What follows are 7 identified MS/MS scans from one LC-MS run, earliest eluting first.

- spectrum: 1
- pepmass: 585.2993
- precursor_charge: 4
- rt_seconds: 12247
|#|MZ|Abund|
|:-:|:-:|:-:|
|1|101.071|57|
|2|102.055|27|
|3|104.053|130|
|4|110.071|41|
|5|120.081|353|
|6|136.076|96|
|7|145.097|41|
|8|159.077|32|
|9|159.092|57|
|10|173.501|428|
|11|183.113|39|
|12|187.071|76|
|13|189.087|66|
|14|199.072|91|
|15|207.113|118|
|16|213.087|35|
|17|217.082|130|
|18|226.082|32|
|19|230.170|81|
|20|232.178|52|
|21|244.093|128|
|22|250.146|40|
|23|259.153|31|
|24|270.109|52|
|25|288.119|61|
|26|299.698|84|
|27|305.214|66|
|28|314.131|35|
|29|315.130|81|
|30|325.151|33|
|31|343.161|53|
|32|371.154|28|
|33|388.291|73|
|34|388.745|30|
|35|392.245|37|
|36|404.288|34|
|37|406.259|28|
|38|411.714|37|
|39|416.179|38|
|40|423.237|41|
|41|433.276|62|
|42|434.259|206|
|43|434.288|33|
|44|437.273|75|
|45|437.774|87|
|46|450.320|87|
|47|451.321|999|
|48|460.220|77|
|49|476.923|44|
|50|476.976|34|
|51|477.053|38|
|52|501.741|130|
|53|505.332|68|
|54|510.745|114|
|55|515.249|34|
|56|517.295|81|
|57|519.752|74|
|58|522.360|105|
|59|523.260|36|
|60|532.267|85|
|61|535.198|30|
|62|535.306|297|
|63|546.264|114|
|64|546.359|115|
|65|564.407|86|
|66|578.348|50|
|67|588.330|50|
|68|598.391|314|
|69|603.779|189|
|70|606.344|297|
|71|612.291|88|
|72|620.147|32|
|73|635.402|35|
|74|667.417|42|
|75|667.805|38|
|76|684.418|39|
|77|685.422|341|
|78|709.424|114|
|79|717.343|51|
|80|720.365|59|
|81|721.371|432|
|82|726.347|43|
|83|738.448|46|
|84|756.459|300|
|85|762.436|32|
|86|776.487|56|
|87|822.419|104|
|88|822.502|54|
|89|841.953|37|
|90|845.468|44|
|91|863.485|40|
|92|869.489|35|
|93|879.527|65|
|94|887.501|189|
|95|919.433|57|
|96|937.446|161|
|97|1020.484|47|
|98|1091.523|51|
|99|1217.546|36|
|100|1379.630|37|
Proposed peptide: (+304.21)-ETADTDTADQVMASFK(+304.21) (0.99)
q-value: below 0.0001
Labelled peaks:
451.321 y1 +K(+304.21)
598.391 y2 +F
299.698 y2 2+
685.422 y3 +S
756.459 y4 +A
887.501 y5 +M
434.259 b1 +(+304.21)-E
535.306 b2 +T
606.344 b3 +A
721.371 b4 +D
822.419 b5 +T
937.446 b6 +D
667.417 y3-H2O
738.448 y4-H2O
869.489 y5-H2O
517.295 b2-H2O
588.330 b3-H2O
919.433 b6-H2O
1020.484 b7-H2O
1091.523 b8-H2O
406.259 a1
578.348 a3
159.077 internal AS
187.071 internal AD
189.087 internal DT-CO
199.072 internal DT-H2O
217.082 internal DT
244.093 internal DQ
270.109 internal TAD-H2O
288.119 internal TAD
315.130 internal ADQ
343.161 internal DQV
416.179 internal TADQ
101.071 imm. Q
102.055 imm. E
104.053 imm. M
120.081 imm. F
305.214 intact tag
Another precursor seems to contribute: (+304.21)-QIYIGPPDIK(+304.21), 3+, precursor 584.69. Ions: b2 546.359, y2 564.407, b3 709.424, y4 776.487, b4 822.502, b5 879.527

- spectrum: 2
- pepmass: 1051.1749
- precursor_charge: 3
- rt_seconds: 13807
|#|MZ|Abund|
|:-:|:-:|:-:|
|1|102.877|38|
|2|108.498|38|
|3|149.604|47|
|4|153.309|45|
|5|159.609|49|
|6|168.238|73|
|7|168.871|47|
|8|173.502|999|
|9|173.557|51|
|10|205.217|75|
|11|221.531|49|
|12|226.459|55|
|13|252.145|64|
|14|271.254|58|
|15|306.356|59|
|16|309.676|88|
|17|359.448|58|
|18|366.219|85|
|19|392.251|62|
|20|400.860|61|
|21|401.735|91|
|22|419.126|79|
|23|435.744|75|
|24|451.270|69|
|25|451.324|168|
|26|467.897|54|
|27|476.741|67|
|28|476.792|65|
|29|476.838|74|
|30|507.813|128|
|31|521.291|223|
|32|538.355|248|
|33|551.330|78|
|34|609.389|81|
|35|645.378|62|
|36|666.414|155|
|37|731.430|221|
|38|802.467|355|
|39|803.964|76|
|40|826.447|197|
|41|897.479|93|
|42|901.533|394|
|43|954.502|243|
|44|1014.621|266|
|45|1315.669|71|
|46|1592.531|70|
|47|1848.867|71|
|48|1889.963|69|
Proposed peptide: (+304.21)-SEPLAVLSC(+57.02)EEASC(+57.02)SSWGAC(+57.02)GASK(+304.21) (0.99)
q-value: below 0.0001
Labelled peaks:
451.324 y1 +K(+304.21)
538.355 y2 +S
609.389 y3 +A
666.414 y4 +G
826.447 y5 +C(+57.02)
897.479 y6 +A
954.502 y7 +G
392.251 b1 +(+304.21)-S
521.291 b2 +E
731.430 b4 +PL
802.467 b5 +A
901.533 b6 +V
1014.621 b7 +L
419.126 internal C(+57.02)EE

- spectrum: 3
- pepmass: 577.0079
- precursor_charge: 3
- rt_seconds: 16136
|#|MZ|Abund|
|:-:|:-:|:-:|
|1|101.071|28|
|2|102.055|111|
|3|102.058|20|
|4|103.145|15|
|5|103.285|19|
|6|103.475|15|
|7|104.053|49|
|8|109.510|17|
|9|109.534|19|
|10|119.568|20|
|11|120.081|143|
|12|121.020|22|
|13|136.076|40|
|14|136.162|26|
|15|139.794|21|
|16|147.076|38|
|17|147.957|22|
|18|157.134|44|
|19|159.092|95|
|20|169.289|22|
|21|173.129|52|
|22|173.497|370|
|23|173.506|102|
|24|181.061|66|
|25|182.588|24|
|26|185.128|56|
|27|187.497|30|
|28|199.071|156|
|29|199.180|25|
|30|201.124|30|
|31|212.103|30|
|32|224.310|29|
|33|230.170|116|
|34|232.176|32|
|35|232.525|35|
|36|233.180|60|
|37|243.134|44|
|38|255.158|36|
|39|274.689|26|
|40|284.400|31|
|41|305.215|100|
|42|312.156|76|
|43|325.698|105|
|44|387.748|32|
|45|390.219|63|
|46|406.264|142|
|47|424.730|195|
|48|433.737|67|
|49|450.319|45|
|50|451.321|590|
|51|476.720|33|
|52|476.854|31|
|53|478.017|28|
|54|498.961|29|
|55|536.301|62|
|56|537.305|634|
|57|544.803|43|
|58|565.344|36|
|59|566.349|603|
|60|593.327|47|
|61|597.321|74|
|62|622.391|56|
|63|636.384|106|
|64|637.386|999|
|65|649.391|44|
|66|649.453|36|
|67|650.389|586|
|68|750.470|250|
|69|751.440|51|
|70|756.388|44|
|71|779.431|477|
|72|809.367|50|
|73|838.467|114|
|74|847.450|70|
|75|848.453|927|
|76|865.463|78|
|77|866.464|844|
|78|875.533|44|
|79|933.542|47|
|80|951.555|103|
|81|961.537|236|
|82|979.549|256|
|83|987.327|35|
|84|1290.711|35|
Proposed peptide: (+304.21)-TMLESLIADK(+304.21) (0.99)
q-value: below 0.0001
Labelled peaks:
451.321 y1 +K(+304.21)
566.349 y2 +D
637.386 y3 +A
750.470 y4 +I
406.264 b1 +(+304.21)-T
537.305 b2 +M
650.389 b3 +L
779.431 b4 +E
866.464 b5 +S
979.549 b6 +L
848.453 b5-H2O
961.537 b6-H2O
622.391 a3
751.440 a4
838.467 a5
951.555 a6
157.134 internal IA-CO
173.129 internal SL-CO
185.128 internal IA
201.124 internal SL
243.134 internal LE
102.055 imm. E
104.053 imm. M
305.215 intact tag

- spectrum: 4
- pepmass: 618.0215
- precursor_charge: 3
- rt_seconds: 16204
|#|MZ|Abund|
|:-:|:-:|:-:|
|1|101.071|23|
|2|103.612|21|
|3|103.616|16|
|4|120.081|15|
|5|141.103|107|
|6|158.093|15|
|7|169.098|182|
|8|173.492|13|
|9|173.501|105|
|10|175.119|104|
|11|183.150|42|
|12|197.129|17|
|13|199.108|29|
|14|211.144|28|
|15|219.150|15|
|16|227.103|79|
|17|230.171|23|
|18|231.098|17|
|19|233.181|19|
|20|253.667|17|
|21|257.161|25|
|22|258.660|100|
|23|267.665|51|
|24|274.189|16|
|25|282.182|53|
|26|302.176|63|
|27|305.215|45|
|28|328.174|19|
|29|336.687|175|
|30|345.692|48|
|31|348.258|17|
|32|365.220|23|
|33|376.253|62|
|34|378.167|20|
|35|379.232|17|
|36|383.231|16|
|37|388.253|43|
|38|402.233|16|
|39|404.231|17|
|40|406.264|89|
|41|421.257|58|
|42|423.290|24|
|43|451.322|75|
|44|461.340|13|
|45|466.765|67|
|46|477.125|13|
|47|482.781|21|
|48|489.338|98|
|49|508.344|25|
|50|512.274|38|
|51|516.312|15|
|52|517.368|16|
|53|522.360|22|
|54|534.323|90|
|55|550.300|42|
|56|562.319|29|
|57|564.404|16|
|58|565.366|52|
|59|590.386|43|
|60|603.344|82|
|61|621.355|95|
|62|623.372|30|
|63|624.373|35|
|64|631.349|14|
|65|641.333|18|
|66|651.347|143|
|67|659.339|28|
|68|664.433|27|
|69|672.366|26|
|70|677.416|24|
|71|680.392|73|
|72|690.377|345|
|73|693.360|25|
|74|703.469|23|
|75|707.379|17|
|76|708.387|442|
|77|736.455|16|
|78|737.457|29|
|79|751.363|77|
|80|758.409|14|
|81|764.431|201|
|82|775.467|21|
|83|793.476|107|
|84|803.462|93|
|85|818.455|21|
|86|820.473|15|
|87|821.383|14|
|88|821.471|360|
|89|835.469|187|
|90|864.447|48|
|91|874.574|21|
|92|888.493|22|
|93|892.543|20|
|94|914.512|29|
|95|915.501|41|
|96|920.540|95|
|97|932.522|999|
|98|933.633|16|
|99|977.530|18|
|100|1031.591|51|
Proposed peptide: (+304.21)-TQSSLVPALTEFVR (0.99)
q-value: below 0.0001
Labelled peaks:
175.119 y1 +R
274.189 y2 +V
421.257 y3 +F
550.300 y4 +E
651.347 y5 +T
764.431 y6 +L
835.469 y7 +A
932.522 y8 +P
466.765 y8 2+
1031.591 y9 +V
406.264 b1 +(+304.21)-T
534.323 b2 +Q
621.355 b3 +S
708.387 b4 +S
821.471 b5 +L
920.540 b6 +V
158.093 y1-NH3
257.161 y2-NH3
404.231 y3-NH3
914.512 y8-H2O
915.501 y8-NH3
516.312 b2-H2O
603.344 b3-H2O
690.377 b4-H2O
803.462 b5-H2O
680.392 a4
793.476 a5
892.543 a6
141.103 internal PA-CO
169.098 internal PA
197.129 internal VP
231.098 internal TE
282.182 internal PAL
378.167 internal TEF
383.231 internal PALT
512.274 internal PALTE
659.339 internal PALTEF
101.071 imm. Q
120.081 imm. F
305.215 intact tag
Another precursor seems to contribute: (+304.21)-GMEELIPLVNK(+304.21), 3+, precursor 617.70. Ions: y1 451.322, y2 565.366, y3 664.433, b4 751.363, b5 864.447, y5 874.574, b6 977.530

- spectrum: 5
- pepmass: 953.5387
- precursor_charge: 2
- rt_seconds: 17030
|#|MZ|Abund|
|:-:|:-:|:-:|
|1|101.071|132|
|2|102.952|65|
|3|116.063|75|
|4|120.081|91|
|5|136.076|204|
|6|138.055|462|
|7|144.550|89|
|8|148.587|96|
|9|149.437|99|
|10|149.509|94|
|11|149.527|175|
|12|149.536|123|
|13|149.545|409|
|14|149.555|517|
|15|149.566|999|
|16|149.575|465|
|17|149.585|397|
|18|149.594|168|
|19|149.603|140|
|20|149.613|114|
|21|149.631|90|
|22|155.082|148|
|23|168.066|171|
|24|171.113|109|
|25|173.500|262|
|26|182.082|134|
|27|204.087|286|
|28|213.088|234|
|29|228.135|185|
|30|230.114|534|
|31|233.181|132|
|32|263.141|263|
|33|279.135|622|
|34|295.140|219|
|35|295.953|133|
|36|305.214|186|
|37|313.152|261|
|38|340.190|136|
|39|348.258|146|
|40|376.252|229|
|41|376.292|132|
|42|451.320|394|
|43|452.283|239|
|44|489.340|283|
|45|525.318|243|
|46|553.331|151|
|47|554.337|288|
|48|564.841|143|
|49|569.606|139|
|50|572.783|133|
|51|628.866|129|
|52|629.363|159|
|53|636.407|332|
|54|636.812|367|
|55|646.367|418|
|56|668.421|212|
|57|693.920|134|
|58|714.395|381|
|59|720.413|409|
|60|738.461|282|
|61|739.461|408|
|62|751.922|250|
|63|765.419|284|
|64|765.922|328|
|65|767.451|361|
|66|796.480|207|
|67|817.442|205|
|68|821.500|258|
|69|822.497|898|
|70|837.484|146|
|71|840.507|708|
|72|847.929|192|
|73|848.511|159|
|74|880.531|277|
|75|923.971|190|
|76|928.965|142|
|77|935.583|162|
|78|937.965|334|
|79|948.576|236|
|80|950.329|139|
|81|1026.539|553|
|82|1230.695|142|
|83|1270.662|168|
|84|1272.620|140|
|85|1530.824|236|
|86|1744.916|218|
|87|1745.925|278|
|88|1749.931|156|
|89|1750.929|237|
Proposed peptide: (+304.21)-AIFMIPTNPPPTFR (0.90)
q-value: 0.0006
Labelled peaks:
714.395 y6
1026.539 y9 +PTN
1270.662 y11 +MI
1530.824 y13 +IF
765.922 y13 2+
376.252 b1 +(+304.21)-A
489.340 b2 +I
636.407 b3 +F
767.451 b4 +M
880.531 b5 +I
348.258 a1
120.081 imm. F
305.214 intact tag

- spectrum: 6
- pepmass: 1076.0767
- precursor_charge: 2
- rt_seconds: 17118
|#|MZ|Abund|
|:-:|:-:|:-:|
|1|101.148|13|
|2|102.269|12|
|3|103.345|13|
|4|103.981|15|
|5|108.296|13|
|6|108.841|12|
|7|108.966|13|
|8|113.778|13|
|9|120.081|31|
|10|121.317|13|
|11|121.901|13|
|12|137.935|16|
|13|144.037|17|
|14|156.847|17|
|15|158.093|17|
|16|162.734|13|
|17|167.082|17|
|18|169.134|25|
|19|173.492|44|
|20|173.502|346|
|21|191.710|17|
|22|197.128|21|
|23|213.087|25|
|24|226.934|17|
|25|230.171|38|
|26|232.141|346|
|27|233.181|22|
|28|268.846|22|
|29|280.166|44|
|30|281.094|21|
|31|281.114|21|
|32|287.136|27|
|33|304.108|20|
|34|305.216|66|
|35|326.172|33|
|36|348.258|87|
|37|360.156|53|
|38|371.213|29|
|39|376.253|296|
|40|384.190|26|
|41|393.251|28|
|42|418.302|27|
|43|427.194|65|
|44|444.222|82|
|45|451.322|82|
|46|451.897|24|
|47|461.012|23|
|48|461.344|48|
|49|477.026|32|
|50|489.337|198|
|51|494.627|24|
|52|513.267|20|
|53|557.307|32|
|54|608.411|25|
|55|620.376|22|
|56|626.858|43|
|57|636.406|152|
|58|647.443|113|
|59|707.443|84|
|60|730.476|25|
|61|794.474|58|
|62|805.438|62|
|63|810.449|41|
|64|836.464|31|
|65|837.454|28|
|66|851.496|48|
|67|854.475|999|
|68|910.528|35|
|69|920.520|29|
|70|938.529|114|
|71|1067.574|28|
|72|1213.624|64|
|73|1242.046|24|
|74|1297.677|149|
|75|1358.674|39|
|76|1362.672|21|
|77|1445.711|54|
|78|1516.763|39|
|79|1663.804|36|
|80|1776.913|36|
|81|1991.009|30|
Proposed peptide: (+304.21)-AIFASGSPFDPVTLPDGR (0.99)
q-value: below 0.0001
Labelled peaks:
232.141 y2 +GR
444.222 y4 +PD
557.307 y5 +L
854.475 y8 +PVT
1213.624 y11 +PFD
376.253 b1 +(+304.21)-A
489.337 b2 +I
636.406 b3 +F
707.443 b4 +A
794.474 b5 +S
851.496 b6 +G
938.529 b7 +S
1297.677 b10 +PFD
158.093 y1-NH3
427.194 y4-NH3
836.464 y8-H2O
837.454 y8-NH3
920.520 b7-H2O
348.258 a1
461.344 a2
608.411 a3
910.528 a7
169.134 internal PV-CO
197.128 internal PV
213.087 internal DP
326.172 internal LPD
360.156 internal PFD
120.081 imm. F
305.216 intact tag

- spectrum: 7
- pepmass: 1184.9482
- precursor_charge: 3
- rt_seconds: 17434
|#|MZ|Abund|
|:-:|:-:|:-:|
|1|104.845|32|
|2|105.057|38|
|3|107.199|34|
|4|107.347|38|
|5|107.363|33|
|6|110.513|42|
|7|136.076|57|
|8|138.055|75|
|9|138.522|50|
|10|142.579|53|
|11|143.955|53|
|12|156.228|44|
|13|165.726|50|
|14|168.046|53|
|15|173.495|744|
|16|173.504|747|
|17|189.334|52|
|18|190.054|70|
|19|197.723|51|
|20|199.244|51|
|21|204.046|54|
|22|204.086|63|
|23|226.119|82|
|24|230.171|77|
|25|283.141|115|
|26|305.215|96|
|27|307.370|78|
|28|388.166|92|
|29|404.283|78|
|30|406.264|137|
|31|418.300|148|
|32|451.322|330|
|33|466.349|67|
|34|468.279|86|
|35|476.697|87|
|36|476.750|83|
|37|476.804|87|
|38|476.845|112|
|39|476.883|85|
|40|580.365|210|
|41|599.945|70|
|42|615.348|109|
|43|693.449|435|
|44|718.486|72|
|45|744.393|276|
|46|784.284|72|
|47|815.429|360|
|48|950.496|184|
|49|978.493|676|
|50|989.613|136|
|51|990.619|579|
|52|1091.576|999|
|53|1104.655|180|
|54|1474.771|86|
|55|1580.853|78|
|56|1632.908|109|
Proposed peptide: (+304.21)-YFEAYLPQGTASSSNPSAC(+57.02)LNPTVLEK(+304.21) (0.99)
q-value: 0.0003
Labelled peaks:
451.322 y1 +K(+304.21)
580.365 y2 +E
693.449 y3 +L
990.619 y6 +PTV
1104.655 y7 +N
1632.908 y12
468.279 b1 +(+304.21)-Y
615.348 b2 +F
744.393 b3 +E
815.429 b4 +A
978.493 b5 +Y
1091.576 b6 +L
1474.771 b10
950.496 a5
226.119 internal PQ
283.141 internal PQG
388.166 internal C(+57.02)LN
136.076 imm. Y
305.215 intact tag

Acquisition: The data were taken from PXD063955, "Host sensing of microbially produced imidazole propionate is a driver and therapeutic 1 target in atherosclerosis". The analysed material came from Mus musculus. Protein cleavage by trypsin. Measured on Orbitrap Fusion (HCD).